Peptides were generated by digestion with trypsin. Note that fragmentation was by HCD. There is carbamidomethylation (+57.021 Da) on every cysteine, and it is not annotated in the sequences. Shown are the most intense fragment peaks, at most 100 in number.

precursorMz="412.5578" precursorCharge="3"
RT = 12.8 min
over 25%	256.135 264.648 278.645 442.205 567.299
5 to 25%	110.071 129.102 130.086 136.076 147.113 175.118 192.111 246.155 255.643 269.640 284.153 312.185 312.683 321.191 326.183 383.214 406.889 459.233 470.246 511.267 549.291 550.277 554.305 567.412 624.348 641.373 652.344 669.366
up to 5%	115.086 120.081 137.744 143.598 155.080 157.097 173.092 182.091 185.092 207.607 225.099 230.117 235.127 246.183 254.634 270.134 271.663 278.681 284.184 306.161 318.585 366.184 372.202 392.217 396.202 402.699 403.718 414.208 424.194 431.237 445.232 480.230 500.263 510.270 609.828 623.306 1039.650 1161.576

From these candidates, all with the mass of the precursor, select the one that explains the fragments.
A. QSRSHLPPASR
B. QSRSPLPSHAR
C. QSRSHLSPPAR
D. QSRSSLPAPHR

Option B. Tally of matched b and y ions: 6 for A, 13 for B, 6 for C and 5 for D.

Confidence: near certain, 99%
Peaks accounted for:
| m/z | ion |
|---|---|
| 110.071 | immonium H |
| 157.097 | int(SP-28) |
| 175.118 | y1 |
| 185.092 | int(SP) |
| 192.111 | y3^2 |
| 225.099 | int(SH) |
| 230.117 | b4^2 |
| 246.155 | y2 |
| 269.640 | b5-18^2 |
| 270.134 | b5-17^2 |
| 278.645 | b5^2 |
| 284.153 | y5^2 |
| 326.183 | b6-18^2 |
| 366.184 | y3-17 |
| 372.202 | b3 |
| 383.214 | y3 |
| 431.237 | a4 |
| 442.205 | b4-17 |
| 459.233 | b4 |
| 470.246 | y4 |
| 549.291 | y5-18 |
| 550.277 | y5-17 |
| 554.305 | y10^2 |
| 567.299 | y5 |
| 641.373 | a6 |
| 652.344 | b6-17 |
| 669.366 | b6 |